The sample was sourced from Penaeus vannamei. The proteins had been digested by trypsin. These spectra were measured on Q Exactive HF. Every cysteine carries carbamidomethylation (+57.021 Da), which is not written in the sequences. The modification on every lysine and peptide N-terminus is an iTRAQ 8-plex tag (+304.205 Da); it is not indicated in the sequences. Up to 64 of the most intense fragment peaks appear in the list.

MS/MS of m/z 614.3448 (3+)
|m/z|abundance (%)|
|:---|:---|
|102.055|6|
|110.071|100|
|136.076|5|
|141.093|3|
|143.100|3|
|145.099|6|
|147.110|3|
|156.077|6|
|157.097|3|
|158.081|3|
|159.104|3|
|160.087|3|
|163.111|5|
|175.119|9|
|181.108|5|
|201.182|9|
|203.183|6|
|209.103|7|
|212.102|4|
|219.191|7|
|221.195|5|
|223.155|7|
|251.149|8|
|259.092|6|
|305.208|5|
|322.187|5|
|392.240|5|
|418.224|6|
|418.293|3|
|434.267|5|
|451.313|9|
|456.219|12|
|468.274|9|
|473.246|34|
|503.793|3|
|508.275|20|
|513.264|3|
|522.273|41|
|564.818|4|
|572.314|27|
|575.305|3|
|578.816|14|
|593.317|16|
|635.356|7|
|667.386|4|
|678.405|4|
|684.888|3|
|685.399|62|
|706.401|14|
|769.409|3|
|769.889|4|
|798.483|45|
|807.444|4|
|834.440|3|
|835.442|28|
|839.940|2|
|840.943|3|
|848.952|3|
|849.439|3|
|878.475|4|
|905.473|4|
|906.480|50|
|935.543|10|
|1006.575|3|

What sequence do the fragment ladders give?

The precursor m/z of 614.3448 at charge 3+ translates to a neutral mass of 1840.013 Da.

y series, read from the C-terminus, beginning at water plus a proton (19.018):
y1 175.119: +156.101 = R
y ion 473.246: +298.127 = unidentified residues
y ion 572.314: +99.068 = V
y ion 685.399: +113.085 = L/I
y ion 798.483: +113.084 = L/I
y ion 935.543: +137.060 = H
y ion 1006.575: +71.032 = A
Beyond the last y ion, up to the whole peptide (MH+): 834.44 = unidentified residues

b ions in order from the N-terminus, measured from a proton (1.007):
b1 392.240: +391.233 = S with the terminal +304.21
b ion 593.317: +201.077 = a gap, perhaps N + S
b ion 706.401: +113.084 = L/I
b ion 835.442: +129.041 = E
b ion 906.480: +71.038 = A

These steps get as far as S[201.077 Da]LEAHLLV[298.127 Da]R, leaving the gaps open. Each L may be isoleucine.

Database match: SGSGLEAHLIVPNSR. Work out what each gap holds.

Gap 201.077 -> GSG (201.075)
Gap 298.127 -> PNS (298.128)
Its calculated mass is 1840.011 Da, and the precursor gives 1840.013.

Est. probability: 99%
Assignments: 102.06 = Imm-E | 110.07 = Imm-H | 175.12 = y1 | 181.11 = AH-CO internal | 209.10 = AH internal | 212.10 = PN internal | 223.16 = HL-CO internal | 251.15 = HL internal | 322.19 = AHL internal | 392.24 = b1 | 456.22 = y4-NH3 | 468.27 = y8++ | 473.25 = y4 | 503.79 = y9++ | 513.26 = b8-H2O++ | 522.27 = b8++ | 572.31 = y5 | 575.31 = b4-H2O | 578.82 = b9++ | 593.32 = b4 | 635.36 = b10++ | 667.39 = y6-H2O | 678.41 = a5 | 684.89 = b11++ | 685.40 = y6 | 706.40 = b5 | 798.48 = y7 | 807.44 = a6 | 835.44 = b6 | 906.48 = b7 | 935.54 = y8 | 1006.58 = y9